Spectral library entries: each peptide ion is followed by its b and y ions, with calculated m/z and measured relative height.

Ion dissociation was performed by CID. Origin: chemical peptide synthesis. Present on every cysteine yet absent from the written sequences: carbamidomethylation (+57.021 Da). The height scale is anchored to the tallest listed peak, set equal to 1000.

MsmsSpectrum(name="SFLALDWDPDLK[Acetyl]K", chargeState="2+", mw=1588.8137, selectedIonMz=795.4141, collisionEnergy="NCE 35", mz=np.array([235.108,317.218,348.192,419.229,430.302,532.313,545.329,586.303,621.822,642.382,647.340,678.364,757.409,833.419,943.488,948.446,1045.499,1058.515,1160.526,1171.599,1242.636,1273.610,1355.721,1443.715]), i=np.array([30,140,160,190,50,240,30,20,40,750,250,270,580,290,630,420,10,1000,30,430,250,190,20,250]), label=["b2","y2","b3","b4","y3","b5","y4","y9++","y10++","y5","b6","y11++","y6","b7","y7","b8","b9","y8","b10","y9","y10","b11","y11","b12"])

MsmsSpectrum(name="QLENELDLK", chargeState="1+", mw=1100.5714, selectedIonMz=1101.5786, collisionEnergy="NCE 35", mz=np.array([371.193,485.235,488.308,614.278,617.350,955.473,973.520]), i=np.array([140,230,320,1000,290,160,20]), label=["b3","b4","y4","b5","y5","b8","y8"])

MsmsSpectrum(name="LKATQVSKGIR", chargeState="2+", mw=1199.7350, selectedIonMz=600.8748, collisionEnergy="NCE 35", mz=np.array([175.119,242.186,271.668,288.203,313.223,330.214,345.224,394.243,414.271,444.767,457.277,473.319,480.285,513.819,542.330,544.333,560.352,641.398,659.420,728.430,787.478,856.525,888.526,913.547,959.563,1026.631]), i=np.array([50,120,80,20,70,20,150,100,100,80,40,100,790,120,100,610,430,140,370,60,340,120,530,20,1000,160]), label=["y1","b2","b5++","y2","b3","y6++","y3","y7++","b4","y8++","b9++","y4","y9++","b10++","b5","y10++","y5","b6","y6","b7","y7","b8","y8","b9","y9","b10"])

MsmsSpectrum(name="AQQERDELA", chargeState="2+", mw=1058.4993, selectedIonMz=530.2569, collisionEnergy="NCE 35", mz=np.array([200.103,203.139,328.162,364.670,366.680,429.191,430.709,457.204,485.733,494.738,603.310,613.305,728.332,732.352,857.375,860.411,970.459]), i=np.array([50,50,20,10,10,100,70,50,1000,50,40,40,30,50,220,210,20]), label=["b2","y2","b3","b6++","y6++","b7++","y7++","b4","b8++","y8++","y5","b5","b6","y6","b7","y7","b8"])